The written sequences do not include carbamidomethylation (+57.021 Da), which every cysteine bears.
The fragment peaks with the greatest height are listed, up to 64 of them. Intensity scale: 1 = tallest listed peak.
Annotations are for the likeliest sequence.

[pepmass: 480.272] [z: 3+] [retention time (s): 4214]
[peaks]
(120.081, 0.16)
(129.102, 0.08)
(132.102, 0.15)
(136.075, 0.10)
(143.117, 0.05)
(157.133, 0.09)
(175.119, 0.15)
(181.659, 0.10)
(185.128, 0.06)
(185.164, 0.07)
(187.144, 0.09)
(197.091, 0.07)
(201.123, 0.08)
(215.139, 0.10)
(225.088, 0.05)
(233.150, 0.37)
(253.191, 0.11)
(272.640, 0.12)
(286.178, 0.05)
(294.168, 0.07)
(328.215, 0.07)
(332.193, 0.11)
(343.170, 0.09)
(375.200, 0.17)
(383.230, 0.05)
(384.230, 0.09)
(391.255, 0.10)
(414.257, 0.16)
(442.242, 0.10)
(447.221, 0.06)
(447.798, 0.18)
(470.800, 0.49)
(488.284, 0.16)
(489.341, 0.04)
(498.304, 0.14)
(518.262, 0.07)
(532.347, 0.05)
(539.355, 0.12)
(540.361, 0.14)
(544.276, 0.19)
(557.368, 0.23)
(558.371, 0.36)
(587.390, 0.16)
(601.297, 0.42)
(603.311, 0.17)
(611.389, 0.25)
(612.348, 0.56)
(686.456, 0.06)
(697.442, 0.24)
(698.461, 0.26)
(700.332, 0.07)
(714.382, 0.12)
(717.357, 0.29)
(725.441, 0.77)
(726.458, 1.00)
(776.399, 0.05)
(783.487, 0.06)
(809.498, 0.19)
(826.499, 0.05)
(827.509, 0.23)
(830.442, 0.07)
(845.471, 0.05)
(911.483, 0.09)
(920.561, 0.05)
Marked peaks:
  129.102 y1-18
  272.640 y6^2+
  332.193 y4
  343.170 b3
  442.242 b4
  447.221 y5
  488.284 b10-17^2+
  544.276 y6
  601.297 y7
  612.348 b6
  697.442 a7
  714.382 y8
  725.441 b7
ID: RGEVIGLLGPN[Deamidated]GAGK 98%
Formula: C62H107N19O20
Calculated monoisotopic mass: 1437.7940 Da
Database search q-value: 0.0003
From protein: Doxorubicin resistance ATP-binding protein DrrA (drrA, P9WQL9)
Protein's organism: Mycobacterium tuberculosis
Neutral mass: 1437.794 Da
Order not shown by the fragments: R1-E3, I5-G6, G12-K15

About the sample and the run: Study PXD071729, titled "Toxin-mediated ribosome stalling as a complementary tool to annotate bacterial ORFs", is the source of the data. Taxon: Mycobacterium tuberculosis H37Rv. Protease: trypsin. MS used: Orbitrap Eclipse.